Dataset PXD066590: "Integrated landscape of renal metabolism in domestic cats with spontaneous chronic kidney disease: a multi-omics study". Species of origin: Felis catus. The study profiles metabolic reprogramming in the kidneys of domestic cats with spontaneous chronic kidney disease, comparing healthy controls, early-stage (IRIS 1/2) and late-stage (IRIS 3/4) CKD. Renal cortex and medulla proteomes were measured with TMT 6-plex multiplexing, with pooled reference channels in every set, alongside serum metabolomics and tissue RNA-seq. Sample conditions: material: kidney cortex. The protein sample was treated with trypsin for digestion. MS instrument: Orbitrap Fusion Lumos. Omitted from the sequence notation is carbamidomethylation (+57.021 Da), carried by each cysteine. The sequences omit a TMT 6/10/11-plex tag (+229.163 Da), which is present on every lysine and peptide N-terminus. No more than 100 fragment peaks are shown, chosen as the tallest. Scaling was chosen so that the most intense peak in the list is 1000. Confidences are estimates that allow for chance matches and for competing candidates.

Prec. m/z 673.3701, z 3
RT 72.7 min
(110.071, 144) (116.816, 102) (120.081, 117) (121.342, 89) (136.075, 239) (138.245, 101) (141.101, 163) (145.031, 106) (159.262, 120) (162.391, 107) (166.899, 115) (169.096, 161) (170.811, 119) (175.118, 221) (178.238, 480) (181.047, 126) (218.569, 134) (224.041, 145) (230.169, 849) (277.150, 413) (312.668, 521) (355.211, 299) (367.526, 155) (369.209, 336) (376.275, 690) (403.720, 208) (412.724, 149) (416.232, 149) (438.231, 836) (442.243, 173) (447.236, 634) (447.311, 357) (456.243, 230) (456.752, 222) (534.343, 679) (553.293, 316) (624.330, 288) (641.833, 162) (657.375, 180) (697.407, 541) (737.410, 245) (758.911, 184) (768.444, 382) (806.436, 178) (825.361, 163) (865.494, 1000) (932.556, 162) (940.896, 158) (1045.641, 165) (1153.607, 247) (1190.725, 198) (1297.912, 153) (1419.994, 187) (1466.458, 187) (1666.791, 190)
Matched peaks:
mz,ion
376.275,y1
447.311,y2
534.343,y3
697.407,y4
768.444,y5
865.494,y6
416.232,b2
553.293,b3
277.150,b3(2+)
624.330,b4
312.668,b4(2+)
737.410,b5
369.209,b5(2+)
412.724,b6(2+)
456.243,b7(2+)
1153.607,b9
806.436,b6-H2O
403.720,b6-H2O(2+)
447.236,b7-H2O(2+)
141.101,internal-PA-CO
169.096,internal-PA
110.071,Imm-H
136.075,Imm-Y
230.169,cleaved tag
Candidates:
#1 ADHALSSLEPAYSAK | very strong, 99%
Chemical formula: C84[13C]8H146N20[15N]2O28
Precursor error: -0.1 ppm
Explained intensity: 61%
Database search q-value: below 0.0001
Source protein: BRO1 domain-containing protein BROX (BROX, A0ABI7W6V4)
Neutral mass: 2017.088 Da
Residues the ladder does not order: A1-D2, L8-E9